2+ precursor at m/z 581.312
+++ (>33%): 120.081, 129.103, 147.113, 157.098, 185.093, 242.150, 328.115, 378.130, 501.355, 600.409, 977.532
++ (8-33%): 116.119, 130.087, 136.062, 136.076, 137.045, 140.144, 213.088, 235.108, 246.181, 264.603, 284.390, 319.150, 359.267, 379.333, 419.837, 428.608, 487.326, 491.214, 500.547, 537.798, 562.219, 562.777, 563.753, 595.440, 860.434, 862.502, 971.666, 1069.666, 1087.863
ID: SPDDFLQLVK (0.99)
Chemical formula: C53H84N12O17 | Theoretical neutral mass: 1160.6077 Da | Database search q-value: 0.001 | Protein match: Glutamate dehydrogenase (A0A913XDK2) | Taxon: Exaiptasia diaphana | Order taken from the database: D4-F5
Fragment matches: 120.081 -> imm F; 129.103 -> y1-18; 130.087 -> y1-17; 147.113 -> y1; 157.098 -> a2; 185.093 -> b2; 213.088 -> internal PD; 242.150 -> internal LQ; 246.181 -> y2; 328.115 -> internal PDD; 359.267 -> y3; 378.130 -> internal DDF; 487.326 -> y4; 491.214 -> internal DDFL; 537.798 -> y9^2; 562.219 -> b5; 600.409 -> y5; 862.502 -> y7; 977.532 -> y8

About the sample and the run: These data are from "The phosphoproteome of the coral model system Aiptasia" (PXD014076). Sample origin: Exaiptasia diaphana. Phosphoproteomics of the sea anemone Aiptasia comparing aposymbiotic (symbiont-free) and symbiotic anemones. The sample: material: whole anemones; extract: TiO2 phosphopeptide enrichment after high pH fractionation. The protease here was trypsin. Fragment peaks have been charge-reduced to 1+ wherever their charge could be determined.